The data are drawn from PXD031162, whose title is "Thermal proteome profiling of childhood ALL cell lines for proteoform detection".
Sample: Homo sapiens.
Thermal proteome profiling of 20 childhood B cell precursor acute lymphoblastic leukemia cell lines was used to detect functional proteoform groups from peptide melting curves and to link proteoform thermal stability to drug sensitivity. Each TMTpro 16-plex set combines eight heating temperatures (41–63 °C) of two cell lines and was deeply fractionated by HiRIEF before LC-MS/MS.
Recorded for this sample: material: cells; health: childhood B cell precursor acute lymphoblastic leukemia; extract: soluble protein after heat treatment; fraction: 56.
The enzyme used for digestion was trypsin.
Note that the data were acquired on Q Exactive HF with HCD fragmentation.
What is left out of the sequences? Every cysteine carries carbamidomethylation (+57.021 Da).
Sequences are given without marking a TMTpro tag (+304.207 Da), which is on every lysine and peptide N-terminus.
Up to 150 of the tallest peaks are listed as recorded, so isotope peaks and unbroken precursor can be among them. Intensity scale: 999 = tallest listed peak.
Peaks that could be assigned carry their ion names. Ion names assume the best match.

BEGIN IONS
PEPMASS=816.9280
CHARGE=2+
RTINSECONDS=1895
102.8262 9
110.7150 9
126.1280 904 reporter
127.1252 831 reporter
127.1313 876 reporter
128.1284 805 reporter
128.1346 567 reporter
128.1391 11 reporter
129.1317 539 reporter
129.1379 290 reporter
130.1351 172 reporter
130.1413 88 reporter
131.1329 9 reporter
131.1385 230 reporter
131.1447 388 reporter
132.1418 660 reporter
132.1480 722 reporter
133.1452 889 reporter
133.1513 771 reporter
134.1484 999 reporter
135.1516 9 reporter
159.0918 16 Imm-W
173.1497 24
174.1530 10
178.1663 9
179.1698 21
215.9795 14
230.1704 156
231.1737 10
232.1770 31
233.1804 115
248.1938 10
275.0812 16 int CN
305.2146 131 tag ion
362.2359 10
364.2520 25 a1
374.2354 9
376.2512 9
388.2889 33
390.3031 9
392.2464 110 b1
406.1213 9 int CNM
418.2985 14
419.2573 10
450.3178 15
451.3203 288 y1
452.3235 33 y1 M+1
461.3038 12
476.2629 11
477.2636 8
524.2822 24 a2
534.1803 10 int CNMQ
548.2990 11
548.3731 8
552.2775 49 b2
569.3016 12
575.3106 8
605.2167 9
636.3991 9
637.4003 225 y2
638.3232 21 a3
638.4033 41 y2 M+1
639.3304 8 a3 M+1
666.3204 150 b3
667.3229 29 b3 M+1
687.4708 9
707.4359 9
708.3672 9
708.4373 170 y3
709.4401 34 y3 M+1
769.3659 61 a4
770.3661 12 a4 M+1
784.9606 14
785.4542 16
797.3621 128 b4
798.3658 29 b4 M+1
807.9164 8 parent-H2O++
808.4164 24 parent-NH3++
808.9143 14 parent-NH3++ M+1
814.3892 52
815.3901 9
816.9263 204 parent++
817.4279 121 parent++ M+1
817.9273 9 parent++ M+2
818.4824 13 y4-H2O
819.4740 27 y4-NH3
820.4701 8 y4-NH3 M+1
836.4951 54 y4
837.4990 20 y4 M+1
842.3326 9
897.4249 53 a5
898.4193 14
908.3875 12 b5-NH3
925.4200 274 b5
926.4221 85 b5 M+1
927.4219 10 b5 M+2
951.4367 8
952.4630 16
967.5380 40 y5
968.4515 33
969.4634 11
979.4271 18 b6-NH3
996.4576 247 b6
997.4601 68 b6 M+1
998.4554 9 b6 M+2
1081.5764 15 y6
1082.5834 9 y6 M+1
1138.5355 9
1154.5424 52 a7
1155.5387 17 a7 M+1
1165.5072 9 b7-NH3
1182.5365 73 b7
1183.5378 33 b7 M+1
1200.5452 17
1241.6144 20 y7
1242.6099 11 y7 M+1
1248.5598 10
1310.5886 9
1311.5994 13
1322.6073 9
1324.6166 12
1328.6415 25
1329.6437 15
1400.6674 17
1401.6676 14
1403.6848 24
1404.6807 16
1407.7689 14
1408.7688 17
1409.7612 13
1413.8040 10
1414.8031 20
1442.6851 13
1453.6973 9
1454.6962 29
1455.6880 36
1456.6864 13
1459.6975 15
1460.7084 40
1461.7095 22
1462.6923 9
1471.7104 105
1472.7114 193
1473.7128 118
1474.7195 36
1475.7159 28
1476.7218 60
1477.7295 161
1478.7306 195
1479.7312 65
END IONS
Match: SCNMQAWK (prob. 99%)
Mods: only the fixed ones
Chemical formula: C58[13C]14H115N15[15N]4O19S2
Mass error: +0.3 ppm
Share of listed intensity explained: 85%
Bond coverage: 7 of 7
Protein: Malonyl-CoA-acyl carrier protein transacylase, mitochondrial (MCAT, Q8IVS2)
Residues: 360-367
Protein's organism: Homo sapiens
Residues whose order the peaks leave open: none